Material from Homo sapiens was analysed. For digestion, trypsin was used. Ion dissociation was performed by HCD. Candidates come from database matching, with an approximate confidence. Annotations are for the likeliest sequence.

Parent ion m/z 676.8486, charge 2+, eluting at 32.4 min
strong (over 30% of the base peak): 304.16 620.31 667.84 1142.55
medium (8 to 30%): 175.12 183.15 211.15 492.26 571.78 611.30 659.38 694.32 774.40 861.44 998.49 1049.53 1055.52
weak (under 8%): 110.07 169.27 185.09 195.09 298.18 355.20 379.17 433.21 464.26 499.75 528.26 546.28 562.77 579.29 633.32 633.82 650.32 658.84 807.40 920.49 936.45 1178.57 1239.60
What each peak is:
mz,ion
175.12,y1 +R
304.16,y2 +E
433.21,y3 +E
659.38,y5 +LL
774.40,y6 +D
861.44,y7 +S
998.49,y8 +H
499.75,y8++
1055.52,y9 +G
528.26,y9++
1142.55,y10 +S
571.78,y10++
1239.60,y11 +P
620.31,y11++
211.15,b2 +LP
298.18,b3 +S
355.20,b4 +G
492.26,b5 +H
579.29,b6 +S
694.32,b7 +D
807.40,b8 +L
920.49,b9 +L
1049.53,b10 +E
1178.57,b11 +E
562.77,y10-H2O++
611.30,y11-H2O++
183.15,a2
464.26,a5
667.84,p-H2O++
185.09,int. PS
195.09,int. GH
379.17,int. PSGH
110.07,immonium H
Rank 1: LPSGHSDLLEER
Estimated probability: 99%
Monoisotopic mass: 1351.6732 Da
Precursor mass error: +7.0 ppm
Matched intensity: 97%
Protein match: Bile acid receptor (NR1H4, Q96RI1)
Organism: Homo sapiens
Measured neutral mass: 1351.683 Da